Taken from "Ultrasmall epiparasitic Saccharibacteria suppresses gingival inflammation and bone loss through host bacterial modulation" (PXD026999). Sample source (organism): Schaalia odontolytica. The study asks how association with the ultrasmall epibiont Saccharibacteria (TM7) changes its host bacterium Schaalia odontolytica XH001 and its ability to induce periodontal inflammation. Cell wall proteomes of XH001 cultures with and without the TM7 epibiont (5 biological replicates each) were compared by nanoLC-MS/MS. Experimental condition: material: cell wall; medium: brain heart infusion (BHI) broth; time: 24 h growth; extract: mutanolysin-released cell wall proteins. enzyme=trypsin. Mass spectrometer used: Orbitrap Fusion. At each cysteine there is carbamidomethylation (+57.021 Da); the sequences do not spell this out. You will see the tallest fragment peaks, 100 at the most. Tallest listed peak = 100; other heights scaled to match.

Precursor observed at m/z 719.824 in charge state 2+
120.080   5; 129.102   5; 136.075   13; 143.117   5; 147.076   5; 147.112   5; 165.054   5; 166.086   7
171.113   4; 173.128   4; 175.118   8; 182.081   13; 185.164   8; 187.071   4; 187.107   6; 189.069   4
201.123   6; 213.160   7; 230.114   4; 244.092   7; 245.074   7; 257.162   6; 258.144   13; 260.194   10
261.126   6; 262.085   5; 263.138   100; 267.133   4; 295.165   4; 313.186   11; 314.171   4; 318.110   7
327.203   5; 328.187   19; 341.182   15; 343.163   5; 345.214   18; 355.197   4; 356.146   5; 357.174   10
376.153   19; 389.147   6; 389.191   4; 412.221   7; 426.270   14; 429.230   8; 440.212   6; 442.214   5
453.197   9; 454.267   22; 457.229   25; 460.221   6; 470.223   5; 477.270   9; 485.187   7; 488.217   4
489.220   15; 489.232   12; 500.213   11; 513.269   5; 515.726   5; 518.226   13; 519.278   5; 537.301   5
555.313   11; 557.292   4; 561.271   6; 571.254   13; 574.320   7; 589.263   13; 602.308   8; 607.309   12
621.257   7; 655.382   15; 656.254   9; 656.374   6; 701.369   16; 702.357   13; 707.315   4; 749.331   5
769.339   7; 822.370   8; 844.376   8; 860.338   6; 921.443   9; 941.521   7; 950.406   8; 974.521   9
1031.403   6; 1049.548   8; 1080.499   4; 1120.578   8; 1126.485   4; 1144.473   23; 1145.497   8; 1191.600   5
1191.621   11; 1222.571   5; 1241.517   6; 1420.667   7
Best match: M(ox)IDLPEEEGGGLY (prob. 80%)
Fragment ions: 136.075: Imm-Y; 182.081: y1; 261.126: b2; 295.165: y2; 376.153: b3; 489.232: b4; 844.376: b7; 950.406: y9; 1126.485: b11-18; 1144.473: b11